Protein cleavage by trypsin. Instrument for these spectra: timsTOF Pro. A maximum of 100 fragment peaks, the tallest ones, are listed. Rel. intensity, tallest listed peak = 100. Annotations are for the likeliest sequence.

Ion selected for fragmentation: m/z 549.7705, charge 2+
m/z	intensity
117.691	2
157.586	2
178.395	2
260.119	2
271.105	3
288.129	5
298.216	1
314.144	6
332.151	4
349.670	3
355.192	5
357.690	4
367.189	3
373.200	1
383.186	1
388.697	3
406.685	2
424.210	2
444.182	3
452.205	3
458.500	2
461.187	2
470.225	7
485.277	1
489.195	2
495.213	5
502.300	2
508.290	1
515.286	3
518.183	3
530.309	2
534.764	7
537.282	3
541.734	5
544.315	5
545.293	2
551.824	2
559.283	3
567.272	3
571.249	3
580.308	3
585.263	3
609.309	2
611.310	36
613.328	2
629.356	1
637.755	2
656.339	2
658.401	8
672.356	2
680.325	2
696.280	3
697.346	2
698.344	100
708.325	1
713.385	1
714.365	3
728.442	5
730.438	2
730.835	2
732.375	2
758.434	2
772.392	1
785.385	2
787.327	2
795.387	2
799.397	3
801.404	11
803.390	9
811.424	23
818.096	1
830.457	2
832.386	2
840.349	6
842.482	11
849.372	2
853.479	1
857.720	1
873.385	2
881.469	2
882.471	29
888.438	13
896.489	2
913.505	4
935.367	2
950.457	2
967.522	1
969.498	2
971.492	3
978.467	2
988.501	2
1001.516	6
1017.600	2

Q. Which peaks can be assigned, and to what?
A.
ion	m/z
a3	260.12
y6++	349.67
y3	367.19
b4-H2O	383.19
b5-H2O	470.23
b6-H2O	567.27
y5	611.31
y6-H2O	680.33
y6	698.34
y7	811.42
y8	882.47
y9	969.50

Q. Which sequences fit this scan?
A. ESAISPFYGK
Certainty: 99%

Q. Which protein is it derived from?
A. DUF1682-domain-containing protein (PDIGIT_LOCUS13992, A0A9W4XYX9), residues 208 to 217.

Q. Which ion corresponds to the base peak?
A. The peak at m/z 698.344 is assigned to y6, which represents the last 6 residues (SPFYGK), charge 1+.